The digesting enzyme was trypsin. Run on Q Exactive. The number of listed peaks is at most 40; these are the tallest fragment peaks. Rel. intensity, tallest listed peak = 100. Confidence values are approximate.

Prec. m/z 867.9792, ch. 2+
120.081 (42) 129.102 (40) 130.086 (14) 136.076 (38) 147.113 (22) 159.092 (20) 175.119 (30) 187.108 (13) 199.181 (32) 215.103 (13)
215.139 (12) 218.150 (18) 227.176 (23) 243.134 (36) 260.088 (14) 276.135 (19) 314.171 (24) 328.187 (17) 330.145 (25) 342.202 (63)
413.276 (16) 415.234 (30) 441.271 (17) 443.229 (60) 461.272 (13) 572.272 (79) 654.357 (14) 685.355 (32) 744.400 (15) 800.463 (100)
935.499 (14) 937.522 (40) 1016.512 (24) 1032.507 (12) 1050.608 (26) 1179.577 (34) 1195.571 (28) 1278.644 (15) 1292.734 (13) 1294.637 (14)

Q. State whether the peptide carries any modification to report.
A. Yes, it has cyclisation to pyroglutamate on the N-terminus.

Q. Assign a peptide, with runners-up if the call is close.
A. [-17.0265]-QFALEILHPNKGSVAK
Reliability: 99%

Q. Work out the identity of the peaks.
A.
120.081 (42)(imm. F) 129.102 (40)(y1-H2O) 130.086 (14)(y1-NH3) 136.076 (38)(unknown) 147.113 (22)(y1) 159.092 (20)(unknown) 175.119 (30)(unknown) 187.108 (13)(internal-SV) 199.181 (32)(internal-IL-CO) 215.103 (13)(unknown)
215.139 (12)(internal-LE-CO) 218.150 (18)(y2) 227.176 (23)(internal-IL) 243.134 (36)(internal-LE) 260.088 (14)(unknown) 276.135 (19)(unknown) 314.171 (24)(internal-ALE) 328.187 (17)(unknown) 330.145 (25)(b3) 342.202 (63)(unknown)
413.276 (16)(unknown) 415.234 (30)(a4) 441.271 (17)(unknown) 443.229 (60)(b4) 461.272 (13)(y5) 572.272 (79)(b5) 654.357 (14)(unknown) 685.355 (32)(b6) 744.400 (15)(unknown) 800.463 (100)(y8)
935.499 (14)(b8) 937.522 (40)(y9) 1016.512 (24)(unknown) 1032.507 (12)(unknown) 1050.608 (26)(y10) 1179.577 (34)(unknown) 1195.571 (28)(unknown) 1278.644 (15)(unknown) 1292.734 (13)(y12) 1294.637 (14)(unknown)

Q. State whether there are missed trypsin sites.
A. Yes: after K11 (1 in all).

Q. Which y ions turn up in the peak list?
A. y1, y2, y5, y8, y9, y10 and y12.

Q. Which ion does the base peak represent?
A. m/z 800.463 is due to y8, that is, the last 8 residues (PNKGSVAK), charge 1+.